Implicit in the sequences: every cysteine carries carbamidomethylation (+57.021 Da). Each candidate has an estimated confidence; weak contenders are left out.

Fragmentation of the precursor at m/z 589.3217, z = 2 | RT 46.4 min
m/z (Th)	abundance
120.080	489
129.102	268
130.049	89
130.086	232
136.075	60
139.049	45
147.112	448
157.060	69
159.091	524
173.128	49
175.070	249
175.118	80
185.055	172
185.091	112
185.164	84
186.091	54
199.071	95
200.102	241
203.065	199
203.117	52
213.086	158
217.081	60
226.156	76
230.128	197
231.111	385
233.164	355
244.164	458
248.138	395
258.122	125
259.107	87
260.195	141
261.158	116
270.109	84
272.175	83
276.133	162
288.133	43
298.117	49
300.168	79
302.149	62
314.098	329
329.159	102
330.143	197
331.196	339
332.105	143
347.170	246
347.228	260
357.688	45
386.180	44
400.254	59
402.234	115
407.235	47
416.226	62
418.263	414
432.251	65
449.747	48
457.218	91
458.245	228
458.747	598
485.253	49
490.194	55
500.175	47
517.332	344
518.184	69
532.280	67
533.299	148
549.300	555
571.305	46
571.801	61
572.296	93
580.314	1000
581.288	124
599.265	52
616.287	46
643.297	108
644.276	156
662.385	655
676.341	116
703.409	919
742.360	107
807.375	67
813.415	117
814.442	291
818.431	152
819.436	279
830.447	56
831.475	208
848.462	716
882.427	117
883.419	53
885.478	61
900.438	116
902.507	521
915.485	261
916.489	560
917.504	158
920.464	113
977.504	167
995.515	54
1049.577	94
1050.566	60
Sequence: QFAQWVASIK, 0.99
Mods: none
Formula: C56H84N14O14
Monoisotopic mass: 1176.6291 Da
Intensity explained: 44%
Bonds covered: 9 of 9
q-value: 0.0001
From protein: mRNA transport homolog 4 (mtr-4, Q23223)
Residues: 277-286
Species: Caenorhabditis elegans
Measured neutral mass: 1176.629 Da
Stretches of unproven order: none
Ion assignments:
- 120.080: immonium F
- 129.102: y1-18
- 130.086: y1-17
- 147.112: y1
- 159.091: immonium W
- 200.102: int(AQ)
- 248.138: a2
- 258.122: b2-18
- 259.107: b2-17
- 260.195: y2
- 276.133: b2
- 329.159: b3-18
- 330.143: b3-17
- 347.170: b3
- 347.228: y3
- 386.180: int(AQW)
- 400.254: y4-18
- 407.235: y7-18^2
- 418.263: y4
- 457.218: b4-18
- 517.332: y5
- 580.314: precursor-18^2
- 643.297: b5-18
- 644.276: b5-17
- 703.409: y6
- 742.360: b6-18
- 814.442: y7-17
- 831.475: y7
- 885.478: y8-17
- 900.438: b8-18
- 902.507: y8
- 1049.577: y9

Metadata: The sample derives from Caenorhabditis elegans. Sample details: material: embryos; treatment: heat stress (26 °C); extract: GFP-Trap immunoprecipitation. Enzymatic digestion was performed using trypsin. Instrument = Orbitrap Exploris 480; fragmentation = HCD.